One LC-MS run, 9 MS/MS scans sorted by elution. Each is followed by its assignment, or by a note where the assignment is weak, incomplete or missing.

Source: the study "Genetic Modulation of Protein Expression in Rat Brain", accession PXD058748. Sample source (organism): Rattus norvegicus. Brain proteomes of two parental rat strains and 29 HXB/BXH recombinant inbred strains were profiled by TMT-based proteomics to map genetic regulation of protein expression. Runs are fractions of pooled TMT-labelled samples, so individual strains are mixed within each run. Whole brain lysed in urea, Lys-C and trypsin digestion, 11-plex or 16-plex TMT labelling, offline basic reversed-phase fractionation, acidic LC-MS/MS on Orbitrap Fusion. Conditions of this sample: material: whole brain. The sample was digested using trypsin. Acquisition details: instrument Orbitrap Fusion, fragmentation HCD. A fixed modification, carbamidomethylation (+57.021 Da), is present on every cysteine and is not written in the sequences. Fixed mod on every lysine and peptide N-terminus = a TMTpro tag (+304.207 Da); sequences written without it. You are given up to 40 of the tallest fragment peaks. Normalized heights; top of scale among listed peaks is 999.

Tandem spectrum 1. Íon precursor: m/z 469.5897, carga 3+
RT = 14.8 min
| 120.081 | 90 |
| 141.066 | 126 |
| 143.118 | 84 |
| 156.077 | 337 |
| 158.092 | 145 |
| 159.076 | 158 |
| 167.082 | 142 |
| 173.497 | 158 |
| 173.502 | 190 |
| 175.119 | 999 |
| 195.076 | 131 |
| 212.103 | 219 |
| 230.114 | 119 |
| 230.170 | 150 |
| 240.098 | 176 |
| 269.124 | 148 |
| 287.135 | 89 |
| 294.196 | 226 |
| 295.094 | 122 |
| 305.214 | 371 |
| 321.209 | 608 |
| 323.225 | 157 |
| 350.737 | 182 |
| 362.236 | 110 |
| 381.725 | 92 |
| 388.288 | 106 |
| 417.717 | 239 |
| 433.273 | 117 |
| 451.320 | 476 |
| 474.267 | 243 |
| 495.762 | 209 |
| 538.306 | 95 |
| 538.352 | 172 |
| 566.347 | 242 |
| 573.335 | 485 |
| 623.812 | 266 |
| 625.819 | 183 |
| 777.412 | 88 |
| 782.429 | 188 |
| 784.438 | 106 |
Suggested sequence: REEDVGIER
P(correct): 75%
Competing matches: none
What each peak is: 175.119 y1 | 573.335 y5 | 305.214 whole tag | 474.267 y4 | 417.717 b4²⁺ | 495.762 b6²⁺ | 158.092 y1-NH3 | 287.135 y2-NH3

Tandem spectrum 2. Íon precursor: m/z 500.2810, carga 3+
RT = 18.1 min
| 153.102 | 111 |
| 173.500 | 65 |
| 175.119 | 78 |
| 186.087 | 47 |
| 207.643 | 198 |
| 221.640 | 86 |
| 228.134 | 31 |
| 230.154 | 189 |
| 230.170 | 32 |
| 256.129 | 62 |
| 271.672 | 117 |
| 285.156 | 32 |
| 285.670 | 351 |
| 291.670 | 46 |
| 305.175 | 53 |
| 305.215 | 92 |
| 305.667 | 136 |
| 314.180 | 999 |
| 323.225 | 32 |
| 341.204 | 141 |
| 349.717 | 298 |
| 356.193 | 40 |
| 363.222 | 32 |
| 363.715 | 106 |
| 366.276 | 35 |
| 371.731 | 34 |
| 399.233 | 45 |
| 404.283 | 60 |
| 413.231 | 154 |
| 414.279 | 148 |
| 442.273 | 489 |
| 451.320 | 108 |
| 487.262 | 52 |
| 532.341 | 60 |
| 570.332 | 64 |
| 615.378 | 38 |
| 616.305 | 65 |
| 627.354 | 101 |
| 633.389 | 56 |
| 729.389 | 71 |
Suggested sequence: VQTHLENPTR
P(correct): 95%
Competing matches: none
Order not fixed by the main ion series: N7-T9
What each peak is: 442.273 b5²⁺ | 305.215 whole tag | 175.119 y1 | 729.389 y6 | 616.305 y5 | 404.283 b1 | 532.341 b2 | 633.389 b3 | 487.262 y4 | 356.193 y3-NH3 | 615.378 b3-H2O

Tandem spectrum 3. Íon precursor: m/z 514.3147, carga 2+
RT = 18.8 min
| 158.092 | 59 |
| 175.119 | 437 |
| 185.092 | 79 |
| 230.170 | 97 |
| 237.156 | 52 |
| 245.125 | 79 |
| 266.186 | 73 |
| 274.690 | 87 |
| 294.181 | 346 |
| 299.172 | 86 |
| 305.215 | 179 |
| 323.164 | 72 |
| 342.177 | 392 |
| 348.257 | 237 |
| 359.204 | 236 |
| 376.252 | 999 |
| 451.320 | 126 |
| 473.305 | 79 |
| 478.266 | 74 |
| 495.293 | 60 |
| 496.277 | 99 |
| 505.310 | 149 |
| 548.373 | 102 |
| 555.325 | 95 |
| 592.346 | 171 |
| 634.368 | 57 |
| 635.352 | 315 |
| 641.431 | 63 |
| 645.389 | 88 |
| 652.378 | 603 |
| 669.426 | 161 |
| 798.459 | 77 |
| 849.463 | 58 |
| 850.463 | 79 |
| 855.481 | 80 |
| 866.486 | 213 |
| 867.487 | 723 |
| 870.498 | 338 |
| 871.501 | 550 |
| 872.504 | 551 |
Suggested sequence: none found

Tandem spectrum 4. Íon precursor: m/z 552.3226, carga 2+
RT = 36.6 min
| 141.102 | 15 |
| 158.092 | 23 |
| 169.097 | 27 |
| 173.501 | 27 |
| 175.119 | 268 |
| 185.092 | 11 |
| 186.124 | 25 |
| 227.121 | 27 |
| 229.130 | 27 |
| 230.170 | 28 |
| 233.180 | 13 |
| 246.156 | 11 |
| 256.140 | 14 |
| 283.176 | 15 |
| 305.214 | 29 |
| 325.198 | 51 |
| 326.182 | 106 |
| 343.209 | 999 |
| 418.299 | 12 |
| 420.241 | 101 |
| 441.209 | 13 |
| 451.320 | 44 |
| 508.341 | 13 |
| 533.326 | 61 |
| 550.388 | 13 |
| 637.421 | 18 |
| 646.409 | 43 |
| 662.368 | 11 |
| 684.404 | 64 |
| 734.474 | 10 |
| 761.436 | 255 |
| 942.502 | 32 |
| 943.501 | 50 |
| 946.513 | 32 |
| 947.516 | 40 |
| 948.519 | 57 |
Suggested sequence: DLLDPAR
P(correct): 90%
Competing matches: none
Species: Rattus norvegicus; Order not fixed by the main ion series: none
What each peak is: 343.209 y3 | 175.119 y1 | 761.436 b4 | 326.182 y3-NH3 | 420.241 b1 | 684.404 y6 | 533.326 b2 | 325.198 y3-H2O | 646.409 b3 | 305.214 whole tag | 229.130 y2-NH3 | 169.097 PA internal | 158.092 y1-NH3 | 141.102 PA-CO internal | 441.209 y4-NH3 | 246.156 y2

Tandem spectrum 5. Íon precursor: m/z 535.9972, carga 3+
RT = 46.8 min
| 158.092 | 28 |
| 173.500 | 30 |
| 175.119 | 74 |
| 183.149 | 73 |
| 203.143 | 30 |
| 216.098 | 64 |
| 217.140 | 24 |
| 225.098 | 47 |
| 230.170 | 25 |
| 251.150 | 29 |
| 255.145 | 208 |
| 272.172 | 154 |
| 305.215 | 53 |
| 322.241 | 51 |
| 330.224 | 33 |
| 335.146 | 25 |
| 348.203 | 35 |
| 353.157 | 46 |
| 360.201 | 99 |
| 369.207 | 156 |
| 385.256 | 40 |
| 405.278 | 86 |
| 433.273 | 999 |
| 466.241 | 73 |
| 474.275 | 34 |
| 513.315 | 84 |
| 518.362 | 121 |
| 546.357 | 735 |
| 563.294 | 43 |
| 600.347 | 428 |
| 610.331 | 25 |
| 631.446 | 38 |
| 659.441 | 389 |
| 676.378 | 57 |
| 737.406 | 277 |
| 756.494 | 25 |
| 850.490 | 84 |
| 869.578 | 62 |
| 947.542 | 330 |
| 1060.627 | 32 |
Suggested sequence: QLLLERFLNR
P(correct): 60%
Competing matches: none
What each peak is: 433.273 b1 | 546.357 b2 | 659.441 b3 | 947.542 y7 | 518.362 a2 | 405.278 a1 | 175.119 y1 | 305.215 whole tag | 631.446 a3 | 474.275 y7²⁺ | 1060.627 y8 | 158.092 y1-NH3

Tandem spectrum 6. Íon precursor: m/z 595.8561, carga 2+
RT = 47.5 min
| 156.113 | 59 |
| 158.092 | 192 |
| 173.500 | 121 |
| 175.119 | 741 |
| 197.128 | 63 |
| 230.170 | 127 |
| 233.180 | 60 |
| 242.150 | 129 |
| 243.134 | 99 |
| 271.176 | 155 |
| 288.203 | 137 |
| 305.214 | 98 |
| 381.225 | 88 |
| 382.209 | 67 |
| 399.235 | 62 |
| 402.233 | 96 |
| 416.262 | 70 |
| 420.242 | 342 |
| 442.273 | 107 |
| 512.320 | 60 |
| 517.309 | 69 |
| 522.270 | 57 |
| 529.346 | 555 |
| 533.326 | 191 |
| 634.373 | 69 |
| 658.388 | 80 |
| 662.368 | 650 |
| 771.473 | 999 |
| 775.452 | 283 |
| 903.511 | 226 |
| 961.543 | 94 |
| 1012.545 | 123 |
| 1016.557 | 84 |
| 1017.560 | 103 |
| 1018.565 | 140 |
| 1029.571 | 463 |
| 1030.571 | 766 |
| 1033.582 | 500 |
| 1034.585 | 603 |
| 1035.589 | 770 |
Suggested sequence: DIELQIR
P(correct): 95%
Competing matches: none
Species: Rattus norvegicus; Order not fixed by the main ion series: none
What each peak is: 771.473 y6 | 175.119 y1 | 662.368 b3 | 529.346 y4 | 420.242 b1 | 775.452 b4 | 903.511 b5 | 158.092 y1-NH3 | 533.326 b2 | 271.176 y2-NH3 | 288.203 y2 | 242.150 LQ internal | 243.134 IE internal | 305.214 whole tag | 658.388 y5 | 416.262 y3 | 634.373 a3 | 399.235 y3-NH3 | 512.320 y4-NH3

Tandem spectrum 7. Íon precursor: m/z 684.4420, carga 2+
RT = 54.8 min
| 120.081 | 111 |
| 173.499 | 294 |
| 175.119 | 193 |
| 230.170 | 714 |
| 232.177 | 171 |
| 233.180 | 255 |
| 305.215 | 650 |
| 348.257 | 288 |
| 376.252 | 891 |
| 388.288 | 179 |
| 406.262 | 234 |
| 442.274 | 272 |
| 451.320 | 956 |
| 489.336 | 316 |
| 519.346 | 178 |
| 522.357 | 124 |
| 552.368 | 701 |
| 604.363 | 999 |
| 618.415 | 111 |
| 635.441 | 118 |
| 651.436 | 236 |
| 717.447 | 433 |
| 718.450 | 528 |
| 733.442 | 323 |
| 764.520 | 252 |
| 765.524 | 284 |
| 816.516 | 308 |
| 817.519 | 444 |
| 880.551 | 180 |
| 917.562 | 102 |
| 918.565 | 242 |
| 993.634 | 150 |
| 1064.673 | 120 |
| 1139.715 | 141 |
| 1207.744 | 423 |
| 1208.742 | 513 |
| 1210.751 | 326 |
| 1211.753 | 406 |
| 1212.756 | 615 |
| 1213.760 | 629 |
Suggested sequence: AIDLVTK
P(correct): 90%
Competing matches: none
Species: Rattus norvegicus; Order not fixed by the main ion series: none
What each peak is: 604.363 b3 | 451.320 y1 | 376.252 b1 | 552.368 y2 | 305.215 whole tag | 717.447 b4 | 489.336 b2 | 816.516 b5 | 348.257 a1 | 764.520 y4 | 651.436 y3 | 917.562 b6

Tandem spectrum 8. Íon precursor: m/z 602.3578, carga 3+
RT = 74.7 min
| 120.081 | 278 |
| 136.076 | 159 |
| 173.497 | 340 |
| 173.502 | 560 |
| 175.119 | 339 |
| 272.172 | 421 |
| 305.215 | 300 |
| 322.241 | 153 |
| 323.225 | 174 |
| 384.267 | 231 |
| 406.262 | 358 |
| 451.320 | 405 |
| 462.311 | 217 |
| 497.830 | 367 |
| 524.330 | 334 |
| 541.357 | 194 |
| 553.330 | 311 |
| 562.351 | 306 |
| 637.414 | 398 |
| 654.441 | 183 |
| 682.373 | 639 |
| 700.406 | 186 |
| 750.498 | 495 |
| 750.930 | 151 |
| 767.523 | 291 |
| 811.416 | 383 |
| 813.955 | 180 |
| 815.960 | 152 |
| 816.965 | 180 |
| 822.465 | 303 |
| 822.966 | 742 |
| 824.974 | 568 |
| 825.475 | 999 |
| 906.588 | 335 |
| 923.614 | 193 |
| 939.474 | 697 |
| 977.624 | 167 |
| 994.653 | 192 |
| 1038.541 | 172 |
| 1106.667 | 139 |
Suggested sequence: GLSKEEVAAHR
P(correct): 35%
Competing matches: none
What each peak is: 682.373 y6 | 811.416 y7 | 497.830 b4²⁺ | 175.119 y1 | 553.330 y5 | 562.351 b3 | 305.215 whole tag | 994.653 b4 | 977.624 b4-NH3 | 815.960 b10²⁺ | 1106.667 b5-NH3

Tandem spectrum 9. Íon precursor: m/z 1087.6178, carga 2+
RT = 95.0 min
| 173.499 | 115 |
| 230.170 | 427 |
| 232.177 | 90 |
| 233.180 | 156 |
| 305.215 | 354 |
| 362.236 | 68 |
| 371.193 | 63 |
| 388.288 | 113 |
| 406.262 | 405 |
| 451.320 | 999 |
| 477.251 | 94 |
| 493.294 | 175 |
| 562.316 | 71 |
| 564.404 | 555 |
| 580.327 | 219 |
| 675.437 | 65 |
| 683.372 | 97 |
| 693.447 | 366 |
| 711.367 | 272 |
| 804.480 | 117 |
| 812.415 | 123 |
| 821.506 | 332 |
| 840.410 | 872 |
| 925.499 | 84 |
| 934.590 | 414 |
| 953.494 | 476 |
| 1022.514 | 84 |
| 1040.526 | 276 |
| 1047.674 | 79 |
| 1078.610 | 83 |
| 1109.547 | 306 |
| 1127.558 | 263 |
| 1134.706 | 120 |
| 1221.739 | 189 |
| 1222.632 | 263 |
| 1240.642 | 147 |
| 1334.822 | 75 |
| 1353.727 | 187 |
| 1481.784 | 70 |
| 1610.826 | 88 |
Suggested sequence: TSSMEISSILQELK
P(correct): 99%
Competing matches: none
Species: Rattus norvegicus; Order not fixed by the main ion series: none
What each peak is: 451.320 y1 | 840.410 b5 | 564.404 y2 | 953.494 b6 | 934.590 y5 | 406.262 b1 | 693.447 y3 | 305.215 whole tag | 821.506 y4 | 1109.547 b8-H2O | 1040.526 b7 | 711.367 b4 | 1127.558 b8 | 1222.632 b9-H2O | 580.327 b3 | 1221.739 y8 | 1353.727 b10 | 493.294 b2 | 1240.642 b9 | 812.415 a5 | 1134.706 y7 | 804.480 y4-NH3 | 683.372 a4 | 1610.826 b12 | 925.499 a6 | 1022.514 b7-H2O | 1078.610 prec-H2O²⁺ | 1047.674 y6 | 1334.822 y9 | 562.316 b3-H2O | 1481.784 b11 | 675.437 y3-H2O | 371.193 LQE internal